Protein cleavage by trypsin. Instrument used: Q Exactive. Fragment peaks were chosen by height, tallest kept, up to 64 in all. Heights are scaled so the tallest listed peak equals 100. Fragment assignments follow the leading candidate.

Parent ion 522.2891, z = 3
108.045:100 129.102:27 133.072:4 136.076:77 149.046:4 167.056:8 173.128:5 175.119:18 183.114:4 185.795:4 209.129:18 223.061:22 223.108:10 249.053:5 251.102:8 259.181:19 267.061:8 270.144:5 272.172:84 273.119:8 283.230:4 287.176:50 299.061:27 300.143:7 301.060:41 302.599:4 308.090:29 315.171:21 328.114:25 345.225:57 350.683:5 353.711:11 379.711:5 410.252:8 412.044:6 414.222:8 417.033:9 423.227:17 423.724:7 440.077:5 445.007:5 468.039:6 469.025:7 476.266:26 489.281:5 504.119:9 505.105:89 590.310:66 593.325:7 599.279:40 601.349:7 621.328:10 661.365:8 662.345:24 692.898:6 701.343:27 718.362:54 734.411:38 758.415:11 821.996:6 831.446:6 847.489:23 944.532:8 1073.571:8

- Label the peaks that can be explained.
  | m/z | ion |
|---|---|
| 175.119 | y1 |
| 345.225 | y3 |
| 476.266 | y4 |
| 590.310 | y5 |
| 718.362 | y6 |
| 831.446 | y7 |
| 944.532 | y8 |
| 1073.571 | y9 |
| 601.349 | y10^2 |
| 251.102 | b2 |
| 621.328 | b5 |
| 734.411 | b6 |
| 847.489 | b7 |
| 701.343 | y6-17 |
| 692.898 | y12-17^2 |
| 223.108 | a2 |
| 136.076 | immonium Y |

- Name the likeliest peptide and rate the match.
  YSLKEILQNMGIR
Probability correct: 0.99

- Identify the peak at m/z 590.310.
  The m/z 590.310 peak is y5, meaning the last 5 residues (NMGIR), charge 1+.